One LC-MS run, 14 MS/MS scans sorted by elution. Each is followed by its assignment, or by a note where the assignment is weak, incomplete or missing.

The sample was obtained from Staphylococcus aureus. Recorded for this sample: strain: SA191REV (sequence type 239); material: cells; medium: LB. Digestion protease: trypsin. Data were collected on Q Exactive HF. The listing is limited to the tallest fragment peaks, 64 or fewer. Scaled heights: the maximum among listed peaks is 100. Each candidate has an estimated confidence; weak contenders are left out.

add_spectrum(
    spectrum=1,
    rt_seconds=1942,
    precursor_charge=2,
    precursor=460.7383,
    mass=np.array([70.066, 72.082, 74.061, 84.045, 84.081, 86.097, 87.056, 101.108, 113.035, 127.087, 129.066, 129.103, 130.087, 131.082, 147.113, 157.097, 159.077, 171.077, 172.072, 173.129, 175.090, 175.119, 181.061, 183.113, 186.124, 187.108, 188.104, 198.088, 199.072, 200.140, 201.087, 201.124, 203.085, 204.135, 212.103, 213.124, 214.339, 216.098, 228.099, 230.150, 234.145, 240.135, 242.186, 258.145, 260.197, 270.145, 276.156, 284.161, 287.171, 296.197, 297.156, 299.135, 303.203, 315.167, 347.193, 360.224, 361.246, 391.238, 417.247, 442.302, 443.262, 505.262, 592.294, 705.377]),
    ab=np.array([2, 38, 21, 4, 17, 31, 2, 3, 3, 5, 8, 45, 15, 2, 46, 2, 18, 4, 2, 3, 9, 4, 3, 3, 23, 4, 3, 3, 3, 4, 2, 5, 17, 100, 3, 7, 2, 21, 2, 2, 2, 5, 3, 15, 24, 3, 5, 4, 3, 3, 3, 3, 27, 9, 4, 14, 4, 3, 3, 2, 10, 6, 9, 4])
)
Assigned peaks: {"y1": 147.113, "y2": 276.156, "y3": 347.193, "y5": 505.262, "y6": 592.294, "y7": 705.377, "b2": 216.098, "y1-H2O": 129.103, "y1-NH3": 130.087, "y2-H2O": 258.145, "b2-H2O": 198.088, "b2-NH3": 199.072, "a1": 74.061, "a2": 188.104, "internal-NLS-H2O": 297.156, "internal-NLS": 315.167, "immonium E-H2O": 84.045, "immonium K-NH3": 84.081, "immonium L/I": 86.097, "immonium N": 87.056, "immonium K": 101.108}
Possible identities:
* TNLSGTAEK (confidence 0.99)
Mods: none
Explained intensity: 41%
Order taken from the database: T1-N2, G5-T6

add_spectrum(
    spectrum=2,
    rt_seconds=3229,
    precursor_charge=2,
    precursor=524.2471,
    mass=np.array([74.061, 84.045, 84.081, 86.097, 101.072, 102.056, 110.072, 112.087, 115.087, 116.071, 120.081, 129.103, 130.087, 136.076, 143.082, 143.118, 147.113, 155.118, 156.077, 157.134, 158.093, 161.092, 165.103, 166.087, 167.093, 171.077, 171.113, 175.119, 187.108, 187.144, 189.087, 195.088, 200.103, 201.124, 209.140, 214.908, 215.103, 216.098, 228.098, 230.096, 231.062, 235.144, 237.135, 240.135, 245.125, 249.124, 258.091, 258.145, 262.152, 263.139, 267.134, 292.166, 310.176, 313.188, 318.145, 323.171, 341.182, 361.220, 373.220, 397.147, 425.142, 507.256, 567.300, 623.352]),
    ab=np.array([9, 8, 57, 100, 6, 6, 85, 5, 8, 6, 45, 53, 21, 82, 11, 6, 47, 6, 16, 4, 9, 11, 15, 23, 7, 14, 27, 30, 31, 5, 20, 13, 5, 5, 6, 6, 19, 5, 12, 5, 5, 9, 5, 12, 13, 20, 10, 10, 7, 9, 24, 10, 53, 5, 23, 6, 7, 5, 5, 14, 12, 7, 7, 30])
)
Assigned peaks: {"y1": 175.119, "y2": 262.152, "y3": 361.220, "y5": 623.352, "b2": 231.062, "b4": 425.142, "y1-NH3": 158.093, "y2-NH3": 245.125, "y4-NH3": 507.256, "a4": 397.147, "immonium H": 110.072, "immonium R-NH3": 112.087, "immonium Y": 136.076}
Possible identities:
* DDGHVYVSR (confidence 0.70)

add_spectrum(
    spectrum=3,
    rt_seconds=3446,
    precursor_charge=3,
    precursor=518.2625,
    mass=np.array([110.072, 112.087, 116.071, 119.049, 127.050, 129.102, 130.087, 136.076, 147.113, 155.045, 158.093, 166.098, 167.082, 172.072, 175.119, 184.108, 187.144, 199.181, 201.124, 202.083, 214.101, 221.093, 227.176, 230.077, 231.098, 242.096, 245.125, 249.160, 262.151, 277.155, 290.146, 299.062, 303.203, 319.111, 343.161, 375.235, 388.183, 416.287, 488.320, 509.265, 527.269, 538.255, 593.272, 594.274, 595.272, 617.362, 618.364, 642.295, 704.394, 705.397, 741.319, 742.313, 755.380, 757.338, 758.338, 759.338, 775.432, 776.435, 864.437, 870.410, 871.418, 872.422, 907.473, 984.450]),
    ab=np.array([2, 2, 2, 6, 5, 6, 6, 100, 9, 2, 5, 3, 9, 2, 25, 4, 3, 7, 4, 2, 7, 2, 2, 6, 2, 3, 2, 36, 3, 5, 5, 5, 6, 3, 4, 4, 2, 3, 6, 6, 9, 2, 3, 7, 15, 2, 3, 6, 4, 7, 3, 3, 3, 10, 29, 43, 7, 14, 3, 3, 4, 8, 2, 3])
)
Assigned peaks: {"y1": 175.119, "y5": 527.269, "y6": 642.295, "y7": 755.380, "y8": 870.410, "y9": 984.450, "b2": 227.176, "y1-NH3": 158.093, "a2": 199.181, "immonium H": 110.072, "immonium R-NH3": 112.087}
Possible identities:
* IINDINDIDGTGHR (confidence 0.90)
Mods: none
Explained intensity: 13%
Order taken from the database: N3-I5, G10-H13

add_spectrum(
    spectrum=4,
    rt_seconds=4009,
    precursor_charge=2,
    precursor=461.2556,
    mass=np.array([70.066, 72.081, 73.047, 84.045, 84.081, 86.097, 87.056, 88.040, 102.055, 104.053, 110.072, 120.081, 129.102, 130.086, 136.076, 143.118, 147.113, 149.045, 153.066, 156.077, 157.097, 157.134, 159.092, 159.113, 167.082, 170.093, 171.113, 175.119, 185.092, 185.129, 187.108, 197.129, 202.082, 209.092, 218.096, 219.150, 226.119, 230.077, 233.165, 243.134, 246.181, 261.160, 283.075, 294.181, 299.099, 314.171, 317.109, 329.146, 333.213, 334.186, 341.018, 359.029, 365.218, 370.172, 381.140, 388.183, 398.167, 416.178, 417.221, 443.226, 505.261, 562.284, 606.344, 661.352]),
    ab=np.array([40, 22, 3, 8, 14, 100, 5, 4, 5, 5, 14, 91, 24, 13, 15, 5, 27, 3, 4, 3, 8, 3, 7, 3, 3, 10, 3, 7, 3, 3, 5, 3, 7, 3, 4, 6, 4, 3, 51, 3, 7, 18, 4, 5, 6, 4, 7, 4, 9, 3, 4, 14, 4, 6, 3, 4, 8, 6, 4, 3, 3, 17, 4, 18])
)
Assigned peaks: {"y1": 147.113, "y2": 246.181, "y3": 333.213, "y5": 505.261, "y6": 562.284, "y7": 661.352, "b2": 261.160, "y1-H2O": 129.102, "y1-NH3": 130.086, "a2": 233.165, "internal-VG": 157.097, "internal-SV-CO": 159.113, "internal-SV": 187.108, "internal-GGD": 230.077, "internal-GGDS": 317.109, "internal-VGGD": 329.146, "immonium V": 72.081, "immonium K-NH3": 84.081, "immonium L/I": 86.097, "immonium D": 88.040, "immonium F": 120.081}
Possible identities:
* LFVGGDSVK (confidence 0.99)
Mods: none
Explained intensity: 63%
Order taken from the database: L1-F2, G5-D6

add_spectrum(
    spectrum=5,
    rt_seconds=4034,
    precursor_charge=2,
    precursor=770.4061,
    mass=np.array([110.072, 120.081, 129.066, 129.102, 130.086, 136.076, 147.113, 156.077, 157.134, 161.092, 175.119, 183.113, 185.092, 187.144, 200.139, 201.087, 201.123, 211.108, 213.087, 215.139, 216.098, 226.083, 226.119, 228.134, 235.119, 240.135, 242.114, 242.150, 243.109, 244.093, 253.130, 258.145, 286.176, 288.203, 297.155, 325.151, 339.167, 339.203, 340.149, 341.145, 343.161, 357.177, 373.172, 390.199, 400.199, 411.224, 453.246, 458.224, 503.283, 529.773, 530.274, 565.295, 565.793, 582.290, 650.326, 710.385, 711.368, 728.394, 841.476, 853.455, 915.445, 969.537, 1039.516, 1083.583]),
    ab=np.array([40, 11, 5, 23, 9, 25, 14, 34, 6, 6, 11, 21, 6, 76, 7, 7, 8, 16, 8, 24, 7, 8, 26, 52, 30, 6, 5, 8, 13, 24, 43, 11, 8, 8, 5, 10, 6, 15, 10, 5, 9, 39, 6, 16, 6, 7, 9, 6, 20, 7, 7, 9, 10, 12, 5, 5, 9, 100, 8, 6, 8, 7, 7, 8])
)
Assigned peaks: {"y1": 147.113, "y3": 390.199, "y4": 503.283, "y6": 728.394, "y7": 841.476, "y9": 969.537, "b2": 228.134, "b3": 357.177, "y1-H2O": 129.102, "y1-NH3": 130.086, "y2-H2O": 258.145, "y3-NH3": 373.172, "y6-H2O": 710.385, "y6-NH3": 711.368, "b2-NH3": 211.108, "b3-H2O": 339.167, "b3-NH3": 340.149, "a2": 200.139, "internal-GAI": 242.150, "internal-N(+0.98)GA": 244.093, "internal-NEV-H2O": 325.151, "internal-IPQ": 339.203, "internal-NEV": 343.161, "internal-PQLN": 453.246, "internal-PQLNE": 582.290}
Possible identities:
* LNEVN(+0.98)GAIPQLNEK (confidence 0.80)
* LNEVNGAIPQLNEK isolated at M+1 (confidence 0.10)
A deamidated peptide is hard to tell from a heavier isotope of the unmodified one.

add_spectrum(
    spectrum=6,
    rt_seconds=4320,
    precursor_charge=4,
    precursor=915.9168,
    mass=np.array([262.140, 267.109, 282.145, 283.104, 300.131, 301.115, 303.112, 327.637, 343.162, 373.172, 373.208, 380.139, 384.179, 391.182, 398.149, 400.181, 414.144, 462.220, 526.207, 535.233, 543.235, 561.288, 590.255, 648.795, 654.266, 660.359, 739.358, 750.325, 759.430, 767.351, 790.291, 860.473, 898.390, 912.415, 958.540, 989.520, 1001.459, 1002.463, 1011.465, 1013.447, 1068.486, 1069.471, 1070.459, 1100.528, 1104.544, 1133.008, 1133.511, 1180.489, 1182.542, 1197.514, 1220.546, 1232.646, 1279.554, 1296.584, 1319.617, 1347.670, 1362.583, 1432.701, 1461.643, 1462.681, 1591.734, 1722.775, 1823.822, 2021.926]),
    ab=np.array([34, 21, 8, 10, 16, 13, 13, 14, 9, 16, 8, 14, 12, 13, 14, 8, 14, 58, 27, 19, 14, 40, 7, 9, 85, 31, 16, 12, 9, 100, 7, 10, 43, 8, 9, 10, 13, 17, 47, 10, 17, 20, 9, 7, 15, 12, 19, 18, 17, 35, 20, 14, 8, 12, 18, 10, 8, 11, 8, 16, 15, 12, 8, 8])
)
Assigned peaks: {"y2": 262.140, "y3": 391.182, "y4": 462.220, "y5": 561.288, "y6": 660.359, "y7": 759.430, "y8": 860.473, "y9": 989.520, "y10": 1104.544, "y11": 1232.646, "y12": 1347.670, "y13": 1462.681, "y14": 1591.734, "y15": 1722.775, "y16": 1823.822, "y16 2+": 912.415, "y18": 2021.926, "y18 2+": 1011.465, "y19 2+": 1068.486, "y20 2+": 1133.008, "y21 2+": 1182.542, "b2": 267.109, "b3": 398.149, "b4": 526.207, "b5": 654.266, "b5 2+": 327.637, "b6": 767.351, "b6 2+": 384.179, "b7": 898.390, "b9 2+": 535.233, "b10": 1197.514, "b11": 1296.584, "b11 2+": 648.795, "b30 3+": 1133.511, "y3-H2O": 373.172, "y18-H2O 2+": 1002.463, "b3-H2O": 380.139, "b6-NH3": 750.325, "b10-NH3": 1180.489, "b10-H2O 2+": 590.255, "b11-NH3": 1279.554, "a6": 739.358, "internal-NGQ": 300.131, "internal-MNG": 303.112, "internal-VEN": 343.162}
Possible identities:
* HEMQQIMNGQVVENPTTMEDDKDETVVVAEDK isolated at M+1 (confidence 0.99)
Mods: none
Explained intensity: 82%
Order taken from the database: H1-E2, N8-G9, P15-T16, D31-K32

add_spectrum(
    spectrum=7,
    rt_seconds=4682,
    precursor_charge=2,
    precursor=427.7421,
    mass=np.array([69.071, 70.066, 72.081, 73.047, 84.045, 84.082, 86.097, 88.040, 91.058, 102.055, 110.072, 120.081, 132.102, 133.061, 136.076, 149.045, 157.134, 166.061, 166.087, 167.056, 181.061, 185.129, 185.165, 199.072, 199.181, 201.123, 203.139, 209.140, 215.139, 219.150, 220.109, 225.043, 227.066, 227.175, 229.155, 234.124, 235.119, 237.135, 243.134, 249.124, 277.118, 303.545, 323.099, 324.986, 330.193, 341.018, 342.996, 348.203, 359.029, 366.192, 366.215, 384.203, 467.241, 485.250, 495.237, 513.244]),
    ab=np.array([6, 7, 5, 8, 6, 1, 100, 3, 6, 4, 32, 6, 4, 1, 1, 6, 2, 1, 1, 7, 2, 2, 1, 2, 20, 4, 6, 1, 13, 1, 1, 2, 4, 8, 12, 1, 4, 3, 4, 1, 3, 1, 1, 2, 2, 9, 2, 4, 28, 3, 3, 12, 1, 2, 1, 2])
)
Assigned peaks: nothing assigned
Possible identities: unidentified

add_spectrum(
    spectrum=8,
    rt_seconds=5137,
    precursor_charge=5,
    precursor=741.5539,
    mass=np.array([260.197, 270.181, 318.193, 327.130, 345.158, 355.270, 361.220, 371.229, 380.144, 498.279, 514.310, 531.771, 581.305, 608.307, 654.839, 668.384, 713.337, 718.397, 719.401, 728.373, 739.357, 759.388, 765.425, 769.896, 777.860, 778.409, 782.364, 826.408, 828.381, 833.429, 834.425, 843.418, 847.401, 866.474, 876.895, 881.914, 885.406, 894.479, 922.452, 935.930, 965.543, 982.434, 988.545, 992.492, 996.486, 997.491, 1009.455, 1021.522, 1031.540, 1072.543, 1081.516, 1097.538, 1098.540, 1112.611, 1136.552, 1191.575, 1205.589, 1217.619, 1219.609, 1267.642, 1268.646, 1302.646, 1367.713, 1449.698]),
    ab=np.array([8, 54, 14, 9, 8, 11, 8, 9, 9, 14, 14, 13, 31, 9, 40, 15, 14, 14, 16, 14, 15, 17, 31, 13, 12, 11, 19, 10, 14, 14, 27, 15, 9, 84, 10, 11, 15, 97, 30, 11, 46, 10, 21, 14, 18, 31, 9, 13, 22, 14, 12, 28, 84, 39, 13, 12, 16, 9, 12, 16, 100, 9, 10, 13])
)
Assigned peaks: {"y3": 361.220, "y4": 498.279, "y6": 668.384, "y8": 894.479, "y9": 1031.540, "y10": 1191.575, "y12 2+": 713.337, "y13 2+": 777.860, "y14 2+": 828.381, "y15 2+": 885.406, "y16 2+": 935.930, "y17 2+": 1009.455, "b10 2+": 531.771, "b11 2+": 581.305, "b12 2+": 654.839, "b13 2+": 728.373, "b15 2+": 843.418, "y15-NH3 2+": 876.895, "b3-H2O": 318.193, "b8-NH3": 833.429, "b14-H2O 2+": 769.896, "b8-NH3 isotope": 834.425}
Possible identities:
* HVVSEAARPDVFFTEFTNTESFC(+57.02)HPEGIHSVR isolated at M+1 (confidence 0.99)
Mods: carbamidomethylation on C23
Explained intensity: 32%
Order taken from the database: H1-D10, T14-E15, S21-F22, P25-E26, G27-I28, S30-R32

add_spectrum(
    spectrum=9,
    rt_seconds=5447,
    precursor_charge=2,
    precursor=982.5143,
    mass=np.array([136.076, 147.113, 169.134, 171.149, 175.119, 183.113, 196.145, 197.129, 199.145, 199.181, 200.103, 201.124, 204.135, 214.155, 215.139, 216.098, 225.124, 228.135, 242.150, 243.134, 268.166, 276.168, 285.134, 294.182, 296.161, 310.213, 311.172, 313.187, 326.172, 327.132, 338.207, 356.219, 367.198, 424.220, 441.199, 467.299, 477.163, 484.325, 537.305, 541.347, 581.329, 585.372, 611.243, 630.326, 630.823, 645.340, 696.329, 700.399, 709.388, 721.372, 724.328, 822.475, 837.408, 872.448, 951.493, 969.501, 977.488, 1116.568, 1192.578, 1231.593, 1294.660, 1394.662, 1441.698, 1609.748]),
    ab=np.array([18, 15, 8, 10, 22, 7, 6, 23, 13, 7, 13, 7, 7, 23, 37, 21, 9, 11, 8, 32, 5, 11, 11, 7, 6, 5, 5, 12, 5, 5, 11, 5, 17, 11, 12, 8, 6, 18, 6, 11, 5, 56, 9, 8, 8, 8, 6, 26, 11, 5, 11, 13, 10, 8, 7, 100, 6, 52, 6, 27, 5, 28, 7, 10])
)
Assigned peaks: {"y1": 147.113, "y2": 204.135, "y3": 367.198, "y5": 581.329, "y7": 709.388, "y8": 822.475, "b2": 199.145, "a2": 171.149, "immonium Y": 136.076}
Possible identities:
* VVIN(+0.98)NENNMILGATLYGK (confidence 0.30)
* VVINN(+0.98)ENNMILGATLYGK (confidence 0.25)
* VVINNENN(+0.98)MILGATLYGK (confidence 0.15)
* VVINNEN(+0.98)NMILGATLYGK (confidence 0.15)

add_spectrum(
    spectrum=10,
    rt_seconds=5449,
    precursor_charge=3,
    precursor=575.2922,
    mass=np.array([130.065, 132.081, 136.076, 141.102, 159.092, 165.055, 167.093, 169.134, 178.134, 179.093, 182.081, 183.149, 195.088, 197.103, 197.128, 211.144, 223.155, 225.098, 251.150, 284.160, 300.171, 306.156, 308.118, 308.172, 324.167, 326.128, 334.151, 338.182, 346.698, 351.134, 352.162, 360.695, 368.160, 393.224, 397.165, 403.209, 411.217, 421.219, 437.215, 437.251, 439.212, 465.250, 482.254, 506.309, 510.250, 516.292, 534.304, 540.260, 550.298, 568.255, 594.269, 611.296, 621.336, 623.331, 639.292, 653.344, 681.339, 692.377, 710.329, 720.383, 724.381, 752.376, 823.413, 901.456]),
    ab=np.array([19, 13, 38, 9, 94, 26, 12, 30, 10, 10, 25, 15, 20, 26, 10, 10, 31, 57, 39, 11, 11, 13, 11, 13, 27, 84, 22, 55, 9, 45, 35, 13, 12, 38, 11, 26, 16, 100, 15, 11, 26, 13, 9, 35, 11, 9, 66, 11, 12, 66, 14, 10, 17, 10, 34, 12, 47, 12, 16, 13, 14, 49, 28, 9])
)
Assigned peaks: {"y1": 182.081, "y2": 368.160, "y7": 901.456, "b3": 326.128, "b4": 439.212, "b5": 568.255, "b6": 681.339, "b7": 752.376, "b8": 823.413, "b3-H2O": 308.118, "b8-H2O 2+": 403.209, "a4": 411.217, "a5": 540.260, "a6": 653.344, "a7": 724.381, "internal-PVS": 284.160, "internal-VSH-H2O": 306.156, "internal-GHI": 308.172, "internal-VSH": 324.167, "internal-SHI": 338.182, "internal-PVSH": 421.219, "internal-GHIE": 437.215, "internal-VSHI": 437.251, "internal-PVSHI": 534.304, "internal-PVSHIW": 720.383, "immonium Y": 136.076, "immonium W": 159.092}
Possible identities:
* MGHIELAAPVSHIWY (confidence 0.99)
Mods: none
Explained intensity: 55%
Order taken from the database: M1-H3, P9-I13

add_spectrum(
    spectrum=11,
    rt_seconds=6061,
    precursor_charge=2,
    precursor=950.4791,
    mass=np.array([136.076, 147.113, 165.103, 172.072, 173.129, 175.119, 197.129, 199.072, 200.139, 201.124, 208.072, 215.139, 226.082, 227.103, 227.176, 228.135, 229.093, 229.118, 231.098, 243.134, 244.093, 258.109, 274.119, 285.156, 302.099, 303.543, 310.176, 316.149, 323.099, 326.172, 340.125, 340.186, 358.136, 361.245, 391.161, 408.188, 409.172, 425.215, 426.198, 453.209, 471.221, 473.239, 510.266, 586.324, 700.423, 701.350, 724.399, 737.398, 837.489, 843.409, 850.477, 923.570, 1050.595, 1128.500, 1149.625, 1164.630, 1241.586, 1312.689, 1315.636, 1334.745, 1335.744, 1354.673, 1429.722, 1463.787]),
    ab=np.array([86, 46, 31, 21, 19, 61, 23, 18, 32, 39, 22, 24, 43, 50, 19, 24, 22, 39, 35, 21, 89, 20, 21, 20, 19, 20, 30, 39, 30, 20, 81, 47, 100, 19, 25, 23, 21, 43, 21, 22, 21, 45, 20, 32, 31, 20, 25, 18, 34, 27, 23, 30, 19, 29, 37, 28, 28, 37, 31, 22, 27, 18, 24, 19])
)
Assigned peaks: {"y1": 175.119, "y6": 737.398, "y7": 850.477, "y10": 1149.625, "y11": 1312.689, "b2-H2O": 199.072, "immonium Y": 136.076}
Possible identities:
* DTEQLYGELITANIYR isolated at M+1 (confidence 0.80)

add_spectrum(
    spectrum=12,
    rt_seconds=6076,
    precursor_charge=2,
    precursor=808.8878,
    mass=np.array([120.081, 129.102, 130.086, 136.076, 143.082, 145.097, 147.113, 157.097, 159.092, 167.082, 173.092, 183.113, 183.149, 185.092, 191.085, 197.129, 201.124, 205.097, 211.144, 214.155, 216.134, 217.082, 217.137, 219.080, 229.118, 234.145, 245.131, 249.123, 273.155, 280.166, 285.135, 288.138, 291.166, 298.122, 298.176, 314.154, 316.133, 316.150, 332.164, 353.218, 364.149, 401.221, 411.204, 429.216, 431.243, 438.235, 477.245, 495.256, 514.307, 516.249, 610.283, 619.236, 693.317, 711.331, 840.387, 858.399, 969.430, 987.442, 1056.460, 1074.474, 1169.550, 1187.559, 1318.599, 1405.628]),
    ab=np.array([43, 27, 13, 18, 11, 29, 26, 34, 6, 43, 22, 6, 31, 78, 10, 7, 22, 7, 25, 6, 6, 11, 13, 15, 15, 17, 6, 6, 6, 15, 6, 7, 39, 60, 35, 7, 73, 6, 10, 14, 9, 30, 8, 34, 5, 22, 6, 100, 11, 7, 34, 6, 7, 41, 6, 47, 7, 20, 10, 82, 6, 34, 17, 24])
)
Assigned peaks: {"y1": 147.113, "y2": 234.145, "y3": 291.166, "y4": 438.235, "y5": 495.256, "y6": 610.283, "y7": 711.331, "y8": 858.399, "y9": 987.442, "y10": 1074.474, "y11": 1187.559, "y12": 1318.599, "y13": 1405.628, "b2": 211.144, "b3": 298.176, "b4": 429.216, "y1-H2O": 129.102, "y1-NH3": 130.086, "y2-H2O": 216.134, "y3-H2O": 273.155, "y5-H2O": 477.245, "y7-H2O": 693.317, "y8-H2O": 840.387, "y9-H2O": 969.430, "y10-H2O": 1056.460, "y11-H2O": 1169.550, "b3-H2O": 280.166, "b4-H2O": 411.204, "a2": 183.149, "a4": 401.221, "internal-PS-CO": 157.097, "internal-PS-H2O": 167.082, "internal-LS-H2O": 183.113, "internal-PS": 185.092, "internal-SM-CO": 191.085, "internal-LS": 201.124, "internal-GF": 205.097, "internal-SE": 217.082, "internal-ML-CO": 217.137, "internal-SM": 219.080, "internal-ML": 245.131, "internal-FT": 249.123, "internal-PSM-H2O": 298.122, "internal-SML-H2O": 314.154, "internal-PSM": 316.133, "internal-SML": 332.164, "internal-SEF": 364.149, "internal-PSMLS": 516.249, "immonium F": 120.081}
Possible identities:
* IPSMLSEFTDGFGSK isolated at M+1 (confidence 0.99)
Mods: none
Explained intensity: 88%
Order taken from the database: I1-P2

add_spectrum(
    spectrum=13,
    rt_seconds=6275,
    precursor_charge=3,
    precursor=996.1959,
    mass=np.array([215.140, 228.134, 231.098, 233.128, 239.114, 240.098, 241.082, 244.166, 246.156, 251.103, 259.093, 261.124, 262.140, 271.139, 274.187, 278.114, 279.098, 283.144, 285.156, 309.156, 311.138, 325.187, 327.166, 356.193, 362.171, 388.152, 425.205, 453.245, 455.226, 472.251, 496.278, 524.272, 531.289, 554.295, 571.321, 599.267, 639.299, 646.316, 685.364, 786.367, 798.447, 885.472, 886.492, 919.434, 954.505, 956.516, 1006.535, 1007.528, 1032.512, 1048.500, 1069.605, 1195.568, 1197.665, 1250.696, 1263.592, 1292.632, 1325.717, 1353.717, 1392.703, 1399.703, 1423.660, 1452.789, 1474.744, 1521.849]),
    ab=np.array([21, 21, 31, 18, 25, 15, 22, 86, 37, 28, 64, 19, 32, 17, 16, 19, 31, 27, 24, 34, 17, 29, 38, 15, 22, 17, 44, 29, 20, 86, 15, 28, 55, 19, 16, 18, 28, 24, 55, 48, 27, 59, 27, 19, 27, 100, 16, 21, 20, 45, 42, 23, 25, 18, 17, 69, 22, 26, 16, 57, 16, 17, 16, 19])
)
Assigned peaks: {"y5": 685.364, "y6": 798.447, "b2": 228.134, "b9": 954.505, "y2-NH3": 261.124, "y13-NH3": 1521.849, "y17-H2O 2+": 1007.528}
Possible identities:
* INTPSDVQVHQIDLGIELQSLLFFMK isolated at M+1 (confidence 0.40)

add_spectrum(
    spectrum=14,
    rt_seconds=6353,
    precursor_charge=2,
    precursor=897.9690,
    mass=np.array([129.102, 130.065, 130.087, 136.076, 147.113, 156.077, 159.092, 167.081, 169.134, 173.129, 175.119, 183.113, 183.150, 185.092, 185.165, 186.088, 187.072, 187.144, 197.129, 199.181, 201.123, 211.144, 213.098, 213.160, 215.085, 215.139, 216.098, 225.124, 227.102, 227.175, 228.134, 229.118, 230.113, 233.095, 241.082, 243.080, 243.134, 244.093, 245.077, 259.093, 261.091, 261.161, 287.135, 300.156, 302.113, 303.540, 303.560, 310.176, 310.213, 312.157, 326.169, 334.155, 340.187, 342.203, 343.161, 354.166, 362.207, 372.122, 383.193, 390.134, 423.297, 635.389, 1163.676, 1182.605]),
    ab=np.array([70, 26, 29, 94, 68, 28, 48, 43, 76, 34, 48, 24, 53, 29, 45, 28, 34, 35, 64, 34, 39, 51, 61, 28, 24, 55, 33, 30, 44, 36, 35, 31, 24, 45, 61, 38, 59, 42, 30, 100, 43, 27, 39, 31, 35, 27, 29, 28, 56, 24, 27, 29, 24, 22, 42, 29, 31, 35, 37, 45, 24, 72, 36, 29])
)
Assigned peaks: {"y2": 213.098, "y6": 635.389, "y12": 1163.676, "b2": 261.091, "b3": 390.134, "b2-H2O": 243.080, "b3-H2O": 372.122, "a2": 233.095}
Possible identities:
* EMEEIGLSTGLPLVLHG (confidence 0.80)